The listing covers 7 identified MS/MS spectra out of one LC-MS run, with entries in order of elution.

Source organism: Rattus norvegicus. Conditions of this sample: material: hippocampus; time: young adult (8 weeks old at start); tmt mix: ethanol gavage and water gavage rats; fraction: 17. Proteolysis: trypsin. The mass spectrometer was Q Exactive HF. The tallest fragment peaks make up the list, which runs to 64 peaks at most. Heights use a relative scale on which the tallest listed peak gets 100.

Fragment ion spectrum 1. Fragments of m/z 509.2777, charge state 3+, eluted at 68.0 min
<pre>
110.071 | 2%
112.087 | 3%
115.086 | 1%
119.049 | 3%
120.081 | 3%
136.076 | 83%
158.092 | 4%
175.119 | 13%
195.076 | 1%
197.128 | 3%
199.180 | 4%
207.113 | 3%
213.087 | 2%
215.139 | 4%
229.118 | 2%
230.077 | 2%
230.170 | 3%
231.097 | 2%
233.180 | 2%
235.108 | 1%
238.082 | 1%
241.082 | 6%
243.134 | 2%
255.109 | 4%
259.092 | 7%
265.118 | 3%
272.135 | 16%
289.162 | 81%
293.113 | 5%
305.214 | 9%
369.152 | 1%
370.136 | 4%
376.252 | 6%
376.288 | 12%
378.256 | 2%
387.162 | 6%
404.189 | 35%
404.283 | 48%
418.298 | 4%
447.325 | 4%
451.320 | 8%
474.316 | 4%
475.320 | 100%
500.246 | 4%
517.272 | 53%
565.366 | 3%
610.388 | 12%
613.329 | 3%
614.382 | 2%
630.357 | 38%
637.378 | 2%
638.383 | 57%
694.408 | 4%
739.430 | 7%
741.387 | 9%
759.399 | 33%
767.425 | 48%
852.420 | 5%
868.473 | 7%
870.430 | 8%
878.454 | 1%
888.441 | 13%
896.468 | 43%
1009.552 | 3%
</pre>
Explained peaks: {"immonium R-NH3": 112.087, "immonium Y": 136.076, "y1-NH3": 158.092, "y1": 175.119, "int(AY-CO)": 207.113, "int(EL-CO)": 215.139, "int(LD)": 229.118, "int(DN)": 230.077, "int(EE-CO)": 231.097, "int(AY)": 235.108, "int(EE-H2O)": 241.082, "int(EL)": 243.134, "int(EE)": 259.092, "int(YE-CO)": 265.118, "y2-NH3": 272.135, "y2": 289.162, "int(YE)": 293.113, "whole tag": 305.214, "a1": 376.288, "y3-NH3": 387.162, "y3": 404.189, "b1": 404.283, "a2": 447.325, "b2": 475.320, "y4-NH3": 500.246, "y4": 517.272, "a3": 610.388, "y5-NH3": 613.329, "y5": 630.357, "b3": 638.383, "a4": 739.430, "y6-H2O": 741.387, "y6": 759.399, "b4": 767.425, "a5": 868.473, "y7-H2O": 870.430, "b5-H2O": 878.454, "y7": 888.441, "b5": 896.468, "b6": 1009.552}
Suggested sequence: [+304.2071]-VAYEELLDNR
Confidence in the match: near certain
Matched intensity: 91%; Taxon: Rattus norvegicus; Order not shown by the fragments: none

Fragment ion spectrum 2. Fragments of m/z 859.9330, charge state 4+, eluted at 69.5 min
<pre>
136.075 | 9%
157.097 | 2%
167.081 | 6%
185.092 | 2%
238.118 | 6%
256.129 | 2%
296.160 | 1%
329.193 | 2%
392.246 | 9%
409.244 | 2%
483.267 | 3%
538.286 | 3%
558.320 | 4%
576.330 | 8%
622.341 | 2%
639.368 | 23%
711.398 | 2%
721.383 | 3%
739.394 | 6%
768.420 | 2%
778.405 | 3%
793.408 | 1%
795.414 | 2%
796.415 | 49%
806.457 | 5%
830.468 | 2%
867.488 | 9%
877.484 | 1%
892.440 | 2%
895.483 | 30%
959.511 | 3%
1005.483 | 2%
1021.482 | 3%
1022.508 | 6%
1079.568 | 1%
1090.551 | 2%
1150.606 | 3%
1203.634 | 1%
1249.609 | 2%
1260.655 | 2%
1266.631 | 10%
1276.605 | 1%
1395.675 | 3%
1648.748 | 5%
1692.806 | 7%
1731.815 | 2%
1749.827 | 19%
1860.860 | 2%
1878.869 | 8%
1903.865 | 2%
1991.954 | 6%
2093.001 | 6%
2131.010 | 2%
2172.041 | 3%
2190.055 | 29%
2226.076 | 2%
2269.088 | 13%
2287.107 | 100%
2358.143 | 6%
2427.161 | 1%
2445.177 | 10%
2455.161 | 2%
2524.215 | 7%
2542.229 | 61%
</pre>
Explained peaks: {"immonium Y": 136.075, "int(GV)": 157.097, "int(PS-H2O)": 167.081, "int(PS)": 185.092, "int(PSA-H2O)": 238.118, "int(PSA)": 256.129, "int(PPT)": 296.160, "y3": 329.193, "b1": 392.246, "int(PPTL)": 409.244, "int(PPTLE)": 538.286, "b3-H2O": 558.320, "b3": 576.330, "y6-NH3": 622.341, "y6": 639.368, "a4": 711.398, "b4-H2O": 721.383, "b4": 739.394, "a5": 768.420, "b5-H2O": 778.405, "y8-H2O": 793.408, "b5": 796.415, "a6": 867.488, "b6": 895.483, "y11-NH3": 1005.483, "y11": 1022.508, "b8": 1079.568, "b9": 1150.606, "y13-NH3": 1249.609, "y13": 1266.631, "y14": 1395.675, "y17": 1692.806, "y18-H2O": 1731.815, "y18": 1749.827, "y19-H2O": 1860.860, "y19": 1878.869, "y20": 1991.954, "y21": 2093.001, "y22-H2O": 2172.041, "y22": 2190.055, "y23-H2O": 2269.088, "y23": 2287.107, "y24": 2358.143, "y25-H2O": 2427.161, "y25": 2445.177, "y26-H2O": 2524.215, "y26": 2542.229}
Suggested sequence: [+304.2071]-SPSYGVPSAPPTLEGPAEEPFPGGGDGPRPGR
Confidence in the match: near certain
Matched intensity: 92%; Order not shown by the fragments: P2-S3, P16-E18, P20-F21, P22-D26, G27-R29, P30-R32

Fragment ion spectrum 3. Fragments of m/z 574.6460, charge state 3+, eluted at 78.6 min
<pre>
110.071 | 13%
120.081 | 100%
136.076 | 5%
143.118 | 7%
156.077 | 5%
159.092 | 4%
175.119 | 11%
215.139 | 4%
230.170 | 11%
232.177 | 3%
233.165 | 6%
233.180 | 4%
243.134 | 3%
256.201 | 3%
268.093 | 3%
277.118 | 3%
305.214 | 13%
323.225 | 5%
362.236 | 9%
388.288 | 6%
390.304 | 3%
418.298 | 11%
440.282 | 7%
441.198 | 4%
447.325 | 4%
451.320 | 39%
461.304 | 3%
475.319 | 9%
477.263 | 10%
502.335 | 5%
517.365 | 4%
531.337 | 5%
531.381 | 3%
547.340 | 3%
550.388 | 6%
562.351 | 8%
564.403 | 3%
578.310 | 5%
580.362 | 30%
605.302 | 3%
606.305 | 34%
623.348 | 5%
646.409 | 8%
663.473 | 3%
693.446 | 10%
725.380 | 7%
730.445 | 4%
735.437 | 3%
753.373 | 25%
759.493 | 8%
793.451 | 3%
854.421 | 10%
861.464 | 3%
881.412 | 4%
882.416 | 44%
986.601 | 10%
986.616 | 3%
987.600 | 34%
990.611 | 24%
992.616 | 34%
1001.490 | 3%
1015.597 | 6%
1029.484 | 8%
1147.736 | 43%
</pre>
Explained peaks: {"immonium F": 120.081, "int(LE-CO)": 215.139, "int(LE)": 243.134, "int(EF)": 277.118, "whole tag": 305.214, "b1": 362.236, "y1": 451.320, "b2": 477.263, "y2-H2O": 562.351, "a3": 578.310, "y2": 580.362, "b3": 606.305, "y3": 693.446, "a4": 725.380, "b4": 753.373, "a5": 854.421, "precursor(2+)": 861.464, "b5": 882.416, "a6": 1001.490, "b6": 1029.484}
Suggested sequence: [+304.2071]-GDEFEFLEK[+304.2071]
Confidence in the match: near certain
Matched intensity: 51%; Taxon: Rattus norvegicus; Order not shown by the fragments: none

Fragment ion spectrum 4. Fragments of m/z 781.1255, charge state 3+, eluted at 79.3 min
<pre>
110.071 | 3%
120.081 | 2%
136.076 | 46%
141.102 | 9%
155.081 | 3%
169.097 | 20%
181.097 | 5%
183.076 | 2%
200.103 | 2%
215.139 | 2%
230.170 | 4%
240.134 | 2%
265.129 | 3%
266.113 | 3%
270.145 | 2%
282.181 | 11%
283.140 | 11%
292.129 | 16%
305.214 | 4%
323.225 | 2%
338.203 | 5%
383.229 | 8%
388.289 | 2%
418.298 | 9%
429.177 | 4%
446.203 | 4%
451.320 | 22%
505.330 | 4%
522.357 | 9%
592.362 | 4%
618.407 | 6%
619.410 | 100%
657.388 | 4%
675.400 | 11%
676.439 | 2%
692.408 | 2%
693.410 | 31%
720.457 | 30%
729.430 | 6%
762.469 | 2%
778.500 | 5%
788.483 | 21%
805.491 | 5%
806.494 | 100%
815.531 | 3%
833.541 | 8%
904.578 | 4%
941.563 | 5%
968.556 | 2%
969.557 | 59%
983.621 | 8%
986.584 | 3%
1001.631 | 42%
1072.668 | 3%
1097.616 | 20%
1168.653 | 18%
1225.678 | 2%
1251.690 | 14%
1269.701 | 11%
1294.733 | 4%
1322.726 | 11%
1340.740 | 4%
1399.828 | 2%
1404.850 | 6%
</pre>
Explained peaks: {"immonium Y": 136.076, "int(AP-CO)": 141.102, "int(AP)": 169.097, "int(QA)": 200.103, "int(TL)": 215.139, "int(APA)": 240.134, "int(TAP)": 270.145, "int(PAL)": 282.181, "int(YQ)": 292.129, "whole tag": 305.214, "int(PALT)": 383.229, "b1": 418.298, "y1": 451.320, "b2": 505.330, "y2": 522.357, "b3": 592.362, "y3": 619.410, "b4-H2O": 675.400, "b4": 693.410, "y4": 720.457, "a5": 778.500, "b5-H2O": 788.483, "b5": 806.494, "y5-H2O": 815.531, "y5": 833.541, "y6": 904.578, "a6": 941.563, "b6": 969.557, "y7-H2O": 983.621, "y7": 1001.631, "y8": 1072.668, "b7": 1097.616, "b8": 1168.653, "b9-H2O": 1251.690, "b9": 1269.701, "b10-H2O": 1322.726, "b10": 1340.740}
Suggested sequence: [+304.2071]-ISSTLYQATAPALTPAK[+304.2071]
Confidence in the match: near certain
Matched intensity: 88%; Order not shown by the fragments: none

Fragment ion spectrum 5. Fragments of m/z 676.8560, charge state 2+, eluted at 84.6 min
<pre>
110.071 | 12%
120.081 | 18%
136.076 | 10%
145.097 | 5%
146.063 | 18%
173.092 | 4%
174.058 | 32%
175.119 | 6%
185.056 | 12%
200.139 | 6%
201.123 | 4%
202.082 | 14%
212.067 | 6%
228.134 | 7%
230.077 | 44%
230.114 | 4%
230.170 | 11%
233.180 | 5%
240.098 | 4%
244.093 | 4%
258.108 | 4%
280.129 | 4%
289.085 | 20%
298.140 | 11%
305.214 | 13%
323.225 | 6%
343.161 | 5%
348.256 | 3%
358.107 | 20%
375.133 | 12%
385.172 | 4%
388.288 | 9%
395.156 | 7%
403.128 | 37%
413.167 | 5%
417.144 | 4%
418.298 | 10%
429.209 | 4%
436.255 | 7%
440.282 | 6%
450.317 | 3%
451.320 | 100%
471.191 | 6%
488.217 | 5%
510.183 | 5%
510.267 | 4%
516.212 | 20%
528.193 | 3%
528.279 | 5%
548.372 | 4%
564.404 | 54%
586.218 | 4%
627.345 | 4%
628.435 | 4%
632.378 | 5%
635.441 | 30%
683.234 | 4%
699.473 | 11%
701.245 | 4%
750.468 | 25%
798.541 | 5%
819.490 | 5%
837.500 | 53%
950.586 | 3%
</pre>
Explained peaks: {"a1": 146.063, "b1": 174.058, "int(NL-CO)": 200.139, "int(LS)": 201.123, "int(DN-CO)": 202.082, "int(NL)": 228.134, "int(DN)": 230.077, "b2": 289.085, "whole tag": 305.214, "int(DNL)": 343.161, "a3": 375.133, "b3": 403.128, "y1": 451.320, "a4": 488.217, "b4": 516.212, "y2": 564.404, "b5-NH3": 586.218, "y3": 635.441, "b6-NH3": 701.245, "y4": 750.468, "y5-H2O": 819.490, "y5": 837.500, "y6": 950.586}
Suggested sequence: [+42.0106]-MDNLSDALK[+304.2071]
Confidence in the match: near certain
Matched intensity: 66%; Taxon: Rattus norvegicus; Order not shown by the fragments: none

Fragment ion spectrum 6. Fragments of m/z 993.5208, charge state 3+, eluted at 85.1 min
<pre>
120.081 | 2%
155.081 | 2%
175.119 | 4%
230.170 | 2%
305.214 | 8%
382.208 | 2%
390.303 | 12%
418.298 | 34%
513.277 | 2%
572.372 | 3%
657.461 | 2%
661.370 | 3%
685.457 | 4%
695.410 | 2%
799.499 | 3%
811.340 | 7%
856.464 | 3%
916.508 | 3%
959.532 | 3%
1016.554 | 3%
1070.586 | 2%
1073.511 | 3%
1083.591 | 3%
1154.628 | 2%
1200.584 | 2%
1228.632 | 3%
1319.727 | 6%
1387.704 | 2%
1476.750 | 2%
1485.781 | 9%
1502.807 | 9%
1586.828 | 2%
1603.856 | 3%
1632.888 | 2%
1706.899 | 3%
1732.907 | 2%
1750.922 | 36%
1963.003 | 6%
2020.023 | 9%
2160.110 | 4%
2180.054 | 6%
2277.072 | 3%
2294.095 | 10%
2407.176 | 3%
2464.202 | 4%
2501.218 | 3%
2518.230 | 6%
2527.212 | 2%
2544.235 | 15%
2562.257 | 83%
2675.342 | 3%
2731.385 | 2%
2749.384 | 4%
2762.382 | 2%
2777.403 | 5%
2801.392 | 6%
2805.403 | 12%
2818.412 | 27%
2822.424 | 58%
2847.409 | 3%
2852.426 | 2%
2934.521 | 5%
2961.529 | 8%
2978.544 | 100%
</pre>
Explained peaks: {"immonium F": 120.081, "y1": 175.119, "whole tag": 305.214, "int(PGIN)": 382.208, "a1": 390.303, "b1": 418.298, "b3": 572.372, "a4": 657.461, "b4": 685.457, "b5": 799.499, "y8-NH3": 856.464, "b6": 959.532, "b7": 1016.554, "y10-NH3": 1083.591, "y11-NH3": 1154.628, "b9": 1228.632, "b11": 1476.750, "y14-NH3": 1485.781, "y14": 1502.807, "y15-NH3": 1586.828, "y15": 1603.856, "y16-H2O": 1732.907, "y16": 1750.922, "y18": 1963.003, "y19": 2020.023, "y20": 2180.054, "y21-NH3": 2277.072, "y21": 2294.095, "y22": 2407.176, "y23": 2464.202, "y24-NH3": 2544.235, "precursor": 2978.544}
Suggested sequence: [+304.2071]-LPGINC[+57.0215]GPDFTPSFANLGRPTLSSR
Confidence in the match: very likely
Matched intensity: 53%; Order not shown by the fragments: P8-D9, P12-S24

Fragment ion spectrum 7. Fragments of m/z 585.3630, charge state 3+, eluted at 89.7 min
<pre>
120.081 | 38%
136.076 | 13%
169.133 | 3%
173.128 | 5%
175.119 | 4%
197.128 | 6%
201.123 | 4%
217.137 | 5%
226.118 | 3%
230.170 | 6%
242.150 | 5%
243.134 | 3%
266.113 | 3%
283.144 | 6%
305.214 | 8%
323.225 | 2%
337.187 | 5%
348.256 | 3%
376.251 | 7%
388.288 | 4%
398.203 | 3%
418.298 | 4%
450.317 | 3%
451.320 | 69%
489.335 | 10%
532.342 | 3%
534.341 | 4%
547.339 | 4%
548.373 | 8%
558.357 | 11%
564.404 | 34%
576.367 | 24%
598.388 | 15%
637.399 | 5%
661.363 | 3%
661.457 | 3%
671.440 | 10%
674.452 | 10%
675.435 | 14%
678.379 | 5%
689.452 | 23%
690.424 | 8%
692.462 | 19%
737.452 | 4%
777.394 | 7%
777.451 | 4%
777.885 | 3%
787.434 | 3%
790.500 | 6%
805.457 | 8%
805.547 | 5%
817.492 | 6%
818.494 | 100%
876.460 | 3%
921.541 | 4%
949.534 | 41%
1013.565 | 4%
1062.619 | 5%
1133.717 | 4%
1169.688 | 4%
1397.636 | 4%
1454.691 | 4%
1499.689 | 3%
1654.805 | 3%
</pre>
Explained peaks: {"int(LS-CO)": 173.128, "int(LS)": 201.123, "int(IQ)": 242.150, "int(LE)": 243.134, "whole tag": 305.214, "a1": 348.256, "b1": 376.251, "y1": 451.320, "b2": 489.335, "a3": 548.373, "b3-H2O": 558.357, "y2": 564.404, "b3": 576.367, "a4": 661.457, "b4-H2O": 671.440, "y3-H2O": 674.452, "y3-NH3": 675.435, "b4": 689.452, "y3": 692.462, "a5": 790.500, "y4": 805.547, "b5": 818.494, "a6": 921.541, "b6": 949.534, "b7": 1062.619}
Suggested sequence: [+304.2071]-ALSLEMIQLK[+304.2071]
Confidence in the match: near certain
Matched intensity: 66%; Taxon: Rattus norvegicus; Order not shown by the fragments: none